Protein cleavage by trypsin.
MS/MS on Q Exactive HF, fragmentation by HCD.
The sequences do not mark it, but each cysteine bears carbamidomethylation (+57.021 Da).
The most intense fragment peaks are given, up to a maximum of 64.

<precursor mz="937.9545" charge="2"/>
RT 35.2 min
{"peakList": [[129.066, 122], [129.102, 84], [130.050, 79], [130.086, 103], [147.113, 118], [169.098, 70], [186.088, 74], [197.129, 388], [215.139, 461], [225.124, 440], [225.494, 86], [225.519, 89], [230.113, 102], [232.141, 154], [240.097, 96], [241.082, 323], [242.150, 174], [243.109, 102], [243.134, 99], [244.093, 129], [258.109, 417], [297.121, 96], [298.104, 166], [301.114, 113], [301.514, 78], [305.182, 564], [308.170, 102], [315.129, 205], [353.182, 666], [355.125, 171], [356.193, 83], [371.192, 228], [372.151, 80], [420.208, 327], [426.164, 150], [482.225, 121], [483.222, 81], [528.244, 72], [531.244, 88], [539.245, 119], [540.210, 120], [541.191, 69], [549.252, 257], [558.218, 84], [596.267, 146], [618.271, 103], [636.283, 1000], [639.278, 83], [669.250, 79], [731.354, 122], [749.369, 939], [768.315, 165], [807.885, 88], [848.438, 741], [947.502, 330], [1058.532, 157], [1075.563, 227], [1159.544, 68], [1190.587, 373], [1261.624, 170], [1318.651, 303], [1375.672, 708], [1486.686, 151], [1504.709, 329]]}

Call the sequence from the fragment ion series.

With a charge of 2+, the precursor at m/z 937.9545 amounts to 1873.894 Da as a neutral molecule.

y series, reading in from the C-terminus, initial value water plus a proton (19.018):
y1 147.113: +128.095 = K
y3 305.182: +158.069 = a gap consistent with A + S, or G + T
y4 420.208: +115.026 = D
y5 549.252: +129.044 = E
y6 636.283: +87.031 = S
y7 749.369: +113.086 = L/I
y8 848.438: +99.069 = V
y9 947.502: +99.064 = V
y10 1075.563: +128.061 = Q
y11 1190.587: +115.024 = D
y12 1261.624: +71.037 = A
y13 1318.651: +57.027 = G
y14 1375.672: +57.021 = G
y15 1504.709: +129.037 = E
From: last y ion; to: whole peptide (MH+); difference: 370.19 = a gap of unknown composition

From the N-terminus, the b series, with one proton (1.007) as its origin:
b2 243.134: +242.127 = a gap consistent with E + L/I, or K + N
b3 371.192: +128.058 = Q

Putting the steps together: [242.127]QEGGADQVVLSED[158.069]K. This is not a full sequence. Any L could be I.

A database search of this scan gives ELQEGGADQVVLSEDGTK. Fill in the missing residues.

242.127: EL, 242.127 by calculation
158.069: GT, 158.069 by calculation
Its calculated mass is 1873.891 Da, and the precursor gives 1873.894.

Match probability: 99%
Marked peaks: {"y1": 147.113, "y3": 305.182, "y4": 420.208, "y5": 549.252, "y6": 636.283, "y7": 749.369, "y8": 848.438, "y9": 947.502, "y10": 1075.563, "y11": 1190.587, "y12": 1261.624, "y13": 1318.651, "y14": 1375.672, "y15": 1504.709, "b2": 243.134, "b3": 371.192, "y1-H2O": 129.102, "y1-NH3": 130.086, "y5-H2O": 531.244, "y6-H2O": 618.271, "y7-H2O": 731.354, "y10-NH3": 1058.532, "y15-H2O": 1486.686, "y16-H2O++": 807.885, "b2-H2O": 225.124, "b3-H2O": 353.182, "b4-H2O": 482.225, "b5-H2O": 539.245, "b6-H2O": 596.267, "a2": 215.139, "internal GA": 129.066, "internal GGA": 186.088, "internal QE-CO": 230.113, "internal QE-H2O": 240.097, "internal LQ": 242.150, "internal DQ": 244.093, "internal QE": 258.109, "internal QEG-H2O": 297.121, "internal GGAD": 301.114, "internal QEG": 315.129, "internal QEGG": 372.151}